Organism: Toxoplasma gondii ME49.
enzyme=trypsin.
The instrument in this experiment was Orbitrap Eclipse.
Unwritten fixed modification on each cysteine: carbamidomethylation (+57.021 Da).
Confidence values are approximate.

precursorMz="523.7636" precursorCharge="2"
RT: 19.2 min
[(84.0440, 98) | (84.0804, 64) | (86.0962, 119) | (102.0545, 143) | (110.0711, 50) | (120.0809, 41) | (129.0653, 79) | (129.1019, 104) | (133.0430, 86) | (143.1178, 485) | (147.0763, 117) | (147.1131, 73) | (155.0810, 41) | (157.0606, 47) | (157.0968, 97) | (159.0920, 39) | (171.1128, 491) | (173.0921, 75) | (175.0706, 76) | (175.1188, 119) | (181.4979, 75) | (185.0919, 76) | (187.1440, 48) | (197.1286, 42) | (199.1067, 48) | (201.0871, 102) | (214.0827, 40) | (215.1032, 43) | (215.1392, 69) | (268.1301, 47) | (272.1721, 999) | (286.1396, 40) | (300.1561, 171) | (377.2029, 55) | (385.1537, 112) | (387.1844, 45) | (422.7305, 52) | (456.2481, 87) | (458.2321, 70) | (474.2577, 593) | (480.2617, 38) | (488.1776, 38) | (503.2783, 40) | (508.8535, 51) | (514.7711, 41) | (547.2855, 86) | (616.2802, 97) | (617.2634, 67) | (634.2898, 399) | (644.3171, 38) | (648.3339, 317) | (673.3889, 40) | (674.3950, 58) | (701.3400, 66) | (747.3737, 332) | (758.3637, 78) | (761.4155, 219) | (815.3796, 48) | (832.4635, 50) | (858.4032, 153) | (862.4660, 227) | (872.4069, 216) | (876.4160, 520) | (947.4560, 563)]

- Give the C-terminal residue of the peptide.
  The residue is lysine (K).

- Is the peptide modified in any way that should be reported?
  No, none.

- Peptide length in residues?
  It has 9 residues.

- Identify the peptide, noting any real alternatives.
  VAEICPTEK
Conf.: 99%
Other contenders: none in contention

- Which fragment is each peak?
  84.04 imm E-H2O; 84.08 imm K-NH3; 86.10 imm L/I; 102.05 imm E; 129.10 y1-H2O; 133.04 imm C(cam); 143.12 a2; 147.11 y1; 171.11 b2; 173.09 internal-AE-CO; 199.11 internal-PT; 201.09 internal-AE; 300.16 b3; 377.20 y3; 456.25 y4-H2O; 474.26 y4; 616.28 y5-H2O; 617.26 y5-NH3; 634.29 y5; 747.37 y6; 858.40 y7-H2O; 876.42 y7; 947.46 y8

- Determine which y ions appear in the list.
  y1, y3, y4, y5, y6, y7 and y8.

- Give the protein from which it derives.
  NADH:ubiquinone reductase (non-electrogenic) (NDH2-I, A0A125YSM7), residues 175 to 183.